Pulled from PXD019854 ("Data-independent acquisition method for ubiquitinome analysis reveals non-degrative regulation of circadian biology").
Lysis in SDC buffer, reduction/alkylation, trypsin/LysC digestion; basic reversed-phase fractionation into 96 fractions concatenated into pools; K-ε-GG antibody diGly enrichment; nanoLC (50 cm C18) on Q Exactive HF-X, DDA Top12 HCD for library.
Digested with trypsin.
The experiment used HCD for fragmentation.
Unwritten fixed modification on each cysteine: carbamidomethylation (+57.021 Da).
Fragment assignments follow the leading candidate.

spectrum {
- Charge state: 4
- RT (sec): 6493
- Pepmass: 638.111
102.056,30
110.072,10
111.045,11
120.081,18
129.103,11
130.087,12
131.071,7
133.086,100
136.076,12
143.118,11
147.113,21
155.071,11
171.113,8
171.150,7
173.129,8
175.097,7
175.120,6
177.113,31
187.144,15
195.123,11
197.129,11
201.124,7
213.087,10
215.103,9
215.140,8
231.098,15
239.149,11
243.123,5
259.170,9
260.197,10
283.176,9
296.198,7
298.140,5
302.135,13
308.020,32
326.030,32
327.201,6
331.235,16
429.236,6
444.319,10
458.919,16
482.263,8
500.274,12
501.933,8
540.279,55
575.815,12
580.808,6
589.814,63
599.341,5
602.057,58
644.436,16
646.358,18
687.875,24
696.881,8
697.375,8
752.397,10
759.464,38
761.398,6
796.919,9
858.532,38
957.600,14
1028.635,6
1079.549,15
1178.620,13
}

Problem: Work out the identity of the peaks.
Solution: 147.113: y1 +K, 260.197: y2 +I, 331.235: y3 +A, 444.319: y4 +L, 644.436: y6 +SI, 759.464: y7 +D, 858.532: y8 +V, 957.600: y9 +V, 1028.635: y10 +A, 1079.549: b9, 540.279: b9 2+, 1178.620: b10 +V, 589.814: b10 2+, 646.358: b11 2+ +L, 696.881: b12 2+ +T, 761.398: b13 2+ +E, 796.919: b14 2+ +A, 129.103: y1-H2O, 130.087: y1-NH3, 580.808: b10-H2O 2+, 687.875: b12-H2O 2+, 752.397: b13-H2O 2+, 143.118: int. AV-CO, 171.113: int. AV, 173.129: int. SI-CO, 187.144: int. LT-CO, 197.129: int. LT-H2O, 201.124: int. SI, 213.087: int. TE-H2O, 215.103: int. DV, 215.140: int. LT, 231.098: int. TE, 302.135: int. TEA, 429.236: int. DVLT, 102.056: imm. E, 110.072: imm. H

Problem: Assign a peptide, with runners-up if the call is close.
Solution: TK(gg)VHAELADVLTEAVVDSILAIK
How sure: very high

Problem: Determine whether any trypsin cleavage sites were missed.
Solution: Zero missed sites.

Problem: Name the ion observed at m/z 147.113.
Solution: At m/z 147.113: y1, corresponding to the last residue (K), charge 1+.

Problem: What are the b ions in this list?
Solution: b9, b10, b11, b12, b13 and b14.

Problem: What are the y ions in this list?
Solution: y1, y2, y3, y4, y6, y7, y8, y9 and y10.